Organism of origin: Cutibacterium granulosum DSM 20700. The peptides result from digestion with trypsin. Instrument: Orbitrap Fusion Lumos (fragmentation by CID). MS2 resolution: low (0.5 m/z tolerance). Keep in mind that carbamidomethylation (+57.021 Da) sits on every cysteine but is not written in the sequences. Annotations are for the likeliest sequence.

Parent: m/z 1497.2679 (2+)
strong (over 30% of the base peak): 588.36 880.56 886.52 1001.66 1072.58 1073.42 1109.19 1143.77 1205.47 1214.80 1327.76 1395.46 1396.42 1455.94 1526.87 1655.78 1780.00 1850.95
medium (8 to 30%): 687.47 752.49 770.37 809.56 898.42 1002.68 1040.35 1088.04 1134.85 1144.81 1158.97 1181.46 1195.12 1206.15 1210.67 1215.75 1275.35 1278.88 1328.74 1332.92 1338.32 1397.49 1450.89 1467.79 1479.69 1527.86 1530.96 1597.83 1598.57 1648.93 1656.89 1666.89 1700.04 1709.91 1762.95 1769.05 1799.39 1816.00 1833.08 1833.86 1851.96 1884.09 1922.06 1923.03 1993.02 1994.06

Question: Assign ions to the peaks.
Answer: y6 at 588.36, y7 +V at 687.47, y9 +AQ at 886.52, y10 +D at 1001.66, y11 +A at 1072.58, y12 +A at 1143.77, y13 +A at 1214.80, y14 +L at 1327.76, y15 +Q at 1455.94, y16 +A at 1526.87, y17 +E at 1655.78, y18 +L at 1769.05, y19 +D at 1884.09, b7 at 770.37, b9 +GA at 898.42, b14 at 1467.79, b16 +AQ at 1666.89, b17 +L at 1780.00, b18 +A at 1850.95, b19 +A at 1922.06, b20 +A at 1993.02, b7-H2O at 752.49, b8-H2O at 809.56, b9-H2O at 880.56, b14-NH3 at 1450.89, b16-H2O at 1648.93, b17-NH3 at 1762.95, b18-H2O at 1833.08, y10 isotope at 1002.68, y11 isotope at 1073.42, y12 isotope at 1144.81, y13 isotope at 1215.75, y14 isotope at 1328.74, y16 isotope at 1527.86, y17 isotope at 1656.89, b18 isotope at 1851.96, b19 isotope at 1923.03, b20 isotope at 1994.06

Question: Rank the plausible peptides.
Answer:
1) ELLQSAQGAPDDLEAQLAAADAQVLGGDVK (fairly high, 90%)

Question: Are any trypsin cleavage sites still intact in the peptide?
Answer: No site was missed.

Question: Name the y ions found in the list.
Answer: y6, y7, y9, y10, y11, y12, y13, y14, y15, y16, y17, y18 and y19.